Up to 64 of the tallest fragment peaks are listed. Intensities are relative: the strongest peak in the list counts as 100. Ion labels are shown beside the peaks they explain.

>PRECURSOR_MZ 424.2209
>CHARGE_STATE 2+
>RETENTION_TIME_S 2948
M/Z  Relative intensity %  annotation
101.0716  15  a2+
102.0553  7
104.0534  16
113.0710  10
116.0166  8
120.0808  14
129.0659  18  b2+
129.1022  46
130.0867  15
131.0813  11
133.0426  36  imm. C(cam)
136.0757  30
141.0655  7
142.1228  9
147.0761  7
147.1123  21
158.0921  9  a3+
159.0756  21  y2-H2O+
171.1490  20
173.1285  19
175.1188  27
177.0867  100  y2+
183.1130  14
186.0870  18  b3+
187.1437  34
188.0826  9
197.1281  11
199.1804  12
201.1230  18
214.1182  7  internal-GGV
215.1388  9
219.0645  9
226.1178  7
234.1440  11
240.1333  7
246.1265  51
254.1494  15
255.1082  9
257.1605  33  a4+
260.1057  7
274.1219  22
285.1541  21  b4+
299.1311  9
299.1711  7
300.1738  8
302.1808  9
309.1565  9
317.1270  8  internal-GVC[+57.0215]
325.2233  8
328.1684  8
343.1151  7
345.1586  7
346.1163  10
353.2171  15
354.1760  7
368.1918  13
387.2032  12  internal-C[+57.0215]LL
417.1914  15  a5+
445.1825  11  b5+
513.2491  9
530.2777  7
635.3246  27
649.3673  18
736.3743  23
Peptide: AGGVC[+57.0215]LLSA, very likely, 95%
Modifications: carbamidomethylation on C5; Elemental formula: C35H62N10O12S; Calculated mass: 846.4269 Da; Explained intensity: 31%; Bonds covered: 5 of 8; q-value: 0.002; Source protein: Large ribosomal subunit protein uL15 (RpL27A, P41092); Residues: 141-149; Species: Drosophila melanogaster; Observed mass: 846.427 Da; Residues whose order the peaks leave open: A1-G2, S8-A9

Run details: The sample derives from Drosophila melanogaster. The proteins had been digested by trypsin. Tandem mass spectra were obtained on Q Exactive by means of HCD fragmentation.